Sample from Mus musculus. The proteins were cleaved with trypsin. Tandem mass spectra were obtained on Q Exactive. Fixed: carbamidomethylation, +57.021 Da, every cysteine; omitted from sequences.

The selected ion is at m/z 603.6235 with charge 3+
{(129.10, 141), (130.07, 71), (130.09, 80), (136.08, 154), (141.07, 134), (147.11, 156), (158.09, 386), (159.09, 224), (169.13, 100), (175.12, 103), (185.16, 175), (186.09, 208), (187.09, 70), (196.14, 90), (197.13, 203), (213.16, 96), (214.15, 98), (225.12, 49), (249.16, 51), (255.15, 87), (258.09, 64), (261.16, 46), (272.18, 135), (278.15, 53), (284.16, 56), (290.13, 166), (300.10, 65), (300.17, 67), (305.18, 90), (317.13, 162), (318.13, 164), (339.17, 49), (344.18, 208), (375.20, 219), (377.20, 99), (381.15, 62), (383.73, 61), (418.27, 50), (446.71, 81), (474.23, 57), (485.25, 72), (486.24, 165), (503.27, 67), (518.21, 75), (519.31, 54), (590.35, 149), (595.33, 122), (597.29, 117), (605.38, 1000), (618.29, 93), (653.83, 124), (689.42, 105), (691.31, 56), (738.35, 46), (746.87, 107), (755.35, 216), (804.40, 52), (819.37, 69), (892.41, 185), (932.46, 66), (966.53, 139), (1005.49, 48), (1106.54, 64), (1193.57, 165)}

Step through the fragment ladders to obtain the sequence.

For precursor m/z 603.6235 and charge 3+: neutral mass 1807.849 Da.

y ions in order from the C-terminus, measured from water plus a proton (19.018):
y1 147.11: +128.09 = K
y2 278.15: +131.04 = M
y3 375.20: +97.05 = P
y4 503.27: +128.07 = Q
y5 618.29: +115.02 = D
y6 755.35: +137.06 = H
y7 892.41: +137.06 = H
y8 1005.49: +113.08 = L/I
y9 1106.54: +101.05 = T
y10 1193.57: +87.03 = S
From the last y ion to the whole peptide (MH+): 615.29 = a stretch of undetermined residues

Reading from the N-terminal end, the b series starts at a proton (1.007):
b2 186.09: +185.08 = a gap, perhaps A + N, or G + Q
b3 317.13: +131.04 = M

From b 317.13, y 1193.57 and the neutral mass: 299.16 = a gap, perhaps L/I + W

Combined: {185.08}M{299.16}STLHHDQPMK. These steps give only the mass of each gap. I and L are not distinguished.

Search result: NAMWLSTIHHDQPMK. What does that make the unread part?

The gap of 185.08 is NA, calculated 185.080.
The gap of 299.16 is WL, calculated 299.163.
Calculated mass 1807.850 Da; observed 1807.849 Da.

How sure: secure
Fragment ions:
129.10	y1-18
130.09	y1-17
147.11	y1
158.09	a2
159.09	imm. W
186.09	b2
278.15	y2
300.10	b3-17
317.13	b3
375.20	y3
381.15	internal HDQ
446.71	y7^2
485.25	y4-18
486.24	y4-17
503.27	y4
518.21	internal HHDQ
597.29	y10^2
618.29	y5
653.83	y11^2
738.35	y12-17^2
746.87	y12^2
755.35	y6
892.41	y7
1005.49	y8
1106.54	y9
1193.57	y10